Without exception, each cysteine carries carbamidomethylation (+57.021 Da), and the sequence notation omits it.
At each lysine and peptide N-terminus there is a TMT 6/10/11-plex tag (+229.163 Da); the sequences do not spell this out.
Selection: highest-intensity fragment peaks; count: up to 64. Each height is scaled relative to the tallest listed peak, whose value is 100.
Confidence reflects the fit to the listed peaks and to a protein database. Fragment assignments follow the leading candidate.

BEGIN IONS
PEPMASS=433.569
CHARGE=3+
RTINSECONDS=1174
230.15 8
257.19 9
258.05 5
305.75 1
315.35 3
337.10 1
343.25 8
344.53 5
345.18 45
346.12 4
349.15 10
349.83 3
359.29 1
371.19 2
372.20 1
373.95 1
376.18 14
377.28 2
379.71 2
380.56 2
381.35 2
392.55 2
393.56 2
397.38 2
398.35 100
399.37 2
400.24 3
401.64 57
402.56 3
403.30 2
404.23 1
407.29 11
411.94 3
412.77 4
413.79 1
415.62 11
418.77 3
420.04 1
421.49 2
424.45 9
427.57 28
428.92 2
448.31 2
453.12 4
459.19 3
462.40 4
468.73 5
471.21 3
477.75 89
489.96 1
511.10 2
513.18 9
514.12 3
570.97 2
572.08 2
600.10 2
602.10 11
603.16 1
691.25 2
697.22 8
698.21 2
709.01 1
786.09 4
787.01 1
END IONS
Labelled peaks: 257.19 (y2(2+)), 345.18 (b1), 349.15 (y4(2+)), 376.18 (y1), 377.28 (y1 isotope), 393.56 (b5(2+)), 427.57 (p-H2O(3+)), 477.75 (y6(2+)), 513.18 (y2), 514.12 (y2 isotope), 600.10 (y3), 602.10 (b3), 603.16 (b3 isotope), 697.22 (y4), 698.21 (y4 isotope), 786.09 (b5), 787.01 (b5 isotope)
Best candidate: DPCPSHK [high, 99%]
Mods: only the fixed ones
Elemental formula: C50[13C]8H93N13[15N]2O16S
Monoisotopic mass: 1297.6855 Da
Explained intensity: 44%
Backbone bonds with an ion: 5 of 6
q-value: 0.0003
Source protein: Transmembrane protein 266 (Tmem266, Q8BZB3)
Location: 458-464
Protein's organism: Mus musculus

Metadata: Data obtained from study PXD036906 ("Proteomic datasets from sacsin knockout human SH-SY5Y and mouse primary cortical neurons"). The origin of the sample is Mus musculus. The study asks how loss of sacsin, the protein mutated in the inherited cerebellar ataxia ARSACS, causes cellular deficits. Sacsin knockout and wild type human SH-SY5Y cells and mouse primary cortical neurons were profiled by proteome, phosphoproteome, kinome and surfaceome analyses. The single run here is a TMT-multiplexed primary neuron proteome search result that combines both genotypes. Peptides were produced with trypsin as the protease. Tandem mass spectra were obtained by CID. Expect fragment mass errors of up to 0.5 m/z.